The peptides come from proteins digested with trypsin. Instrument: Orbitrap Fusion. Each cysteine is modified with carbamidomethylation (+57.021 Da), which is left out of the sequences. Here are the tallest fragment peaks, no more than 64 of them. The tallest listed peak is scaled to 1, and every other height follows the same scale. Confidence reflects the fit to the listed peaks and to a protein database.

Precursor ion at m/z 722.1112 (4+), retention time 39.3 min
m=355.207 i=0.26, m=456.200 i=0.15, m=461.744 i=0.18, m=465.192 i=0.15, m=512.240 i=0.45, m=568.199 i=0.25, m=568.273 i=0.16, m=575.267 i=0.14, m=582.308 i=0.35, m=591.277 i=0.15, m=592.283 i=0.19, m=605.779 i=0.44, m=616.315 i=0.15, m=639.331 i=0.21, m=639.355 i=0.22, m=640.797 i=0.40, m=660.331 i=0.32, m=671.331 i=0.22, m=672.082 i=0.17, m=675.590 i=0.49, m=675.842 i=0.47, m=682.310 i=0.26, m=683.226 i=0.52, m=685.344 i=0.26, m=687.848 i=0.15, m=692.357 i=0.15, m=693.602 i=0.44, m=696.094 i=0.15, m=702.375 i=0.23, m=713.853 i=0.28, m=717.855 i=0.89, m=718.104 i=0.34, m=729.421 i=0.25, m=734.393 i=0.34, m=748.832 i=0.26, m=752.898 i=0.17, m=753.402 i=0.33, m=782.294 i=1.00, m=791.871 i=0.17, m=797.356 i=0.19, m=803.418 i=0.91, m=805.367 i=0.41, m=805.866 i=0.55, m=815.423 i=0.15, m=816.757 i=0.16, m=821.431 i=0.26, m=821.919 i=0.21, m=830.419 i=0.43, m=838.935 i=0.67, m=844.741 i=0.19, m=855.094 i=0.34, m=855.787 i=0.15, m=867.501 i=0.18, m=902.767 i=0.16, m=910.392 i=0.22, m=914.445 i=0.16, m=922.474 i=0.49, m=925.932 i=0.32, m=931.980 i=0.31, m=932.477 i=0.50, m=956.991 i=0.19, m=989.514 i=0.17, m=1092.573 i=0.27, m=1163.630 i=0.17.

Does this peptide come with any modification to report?
The answer is no.

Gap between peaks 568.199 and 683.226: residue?
Observed 115.027, residue mass 115.027, matched to aspartate (D).

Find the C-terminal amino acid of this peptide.
K (lysine).

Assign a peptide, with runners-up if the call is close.
DAHDEDVKLWATNNIAGLTSHLEHAK
Certainty: secure

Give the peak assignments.
355.207 y3, 461.744 y8 2+, 512.240 b9 2+, 568.199 b5, 582.308 y11 2+, 640.797 b11 2+, 675.590 y24 4+, 675.842 y24 4+ 13C, 682.310 b12-H2O 2+, 683.226 b6, 717.855 precursor-NH3 4+, 718.104 precursor-NH3 4+ 13C, 734.393 y6, 752.898 y14 2+, 782.294 b7, 803.418 y15 2+, 805.367 b14 2+, 805.866 b14 2+ 13C, 821.431 y7, 830.419 y16-NH3 2+, 838.935 y16 2+, 910.392 b8, 922.474 y8, 925.932 b17 2+, 931.980 y17 2+, 932.477 y17 2+ 13C, 1092.573 y10, 1163.630 y11